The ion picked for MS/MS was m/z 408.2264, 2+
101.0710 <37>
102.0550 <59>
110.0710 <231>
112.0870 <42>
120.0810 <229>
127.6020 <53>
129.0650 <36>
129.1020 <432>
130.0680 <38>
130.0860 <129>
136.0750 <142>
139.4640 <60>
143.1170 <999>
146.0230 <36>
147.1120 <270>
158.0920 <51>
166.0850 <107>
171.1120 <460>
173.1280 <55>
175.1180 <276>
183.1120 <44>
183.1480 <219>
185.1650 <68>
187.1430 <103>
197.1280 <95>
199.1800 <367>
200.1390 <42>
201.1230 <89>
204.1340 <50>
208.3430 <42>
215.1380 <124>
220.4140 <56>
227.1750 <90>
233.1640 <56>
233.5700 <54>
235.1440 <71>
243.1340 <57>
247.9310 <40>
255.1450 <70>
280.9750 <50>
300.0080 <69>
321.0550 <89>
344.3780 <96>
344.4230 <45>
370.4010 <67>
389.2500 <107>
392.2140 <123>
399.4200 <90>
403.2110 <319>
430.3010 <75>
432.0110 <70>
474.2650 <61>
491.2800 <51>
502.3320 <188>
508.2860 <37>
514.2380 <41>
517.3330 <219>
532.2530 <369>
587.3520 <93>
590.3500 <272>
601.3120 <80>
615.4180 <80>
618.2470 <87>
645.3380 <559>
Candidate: AVLEMPR
Posterior probability: 0.95
Other contenders: none found
Monoisotopic mass: 814.4371 Da
Error: +1.4 ppm
Intensity explained: 37%
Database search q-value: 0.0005
Observed mass: 814.438 Da
Explained peaks: 175.12 is y1, 403.21 is y3, 532.25 is y4, 645.34 is y5, 171.11 is b2, 158.09 is y1-NH3, 255.15 is y2-NH3, 514.24 is y4-H2O, 143.12 is a2, 102.06 is imm. E, 112.09 is imm. R-NH3

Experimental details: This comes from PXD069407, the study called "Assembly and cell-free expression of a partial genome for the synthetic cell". Sample details: material: cell-free expression reaction (PURE system); time: 16 h at 37 °C; extract: tryptic digest. Digestion enzyme: trypsin. Instrument = Q Exactive.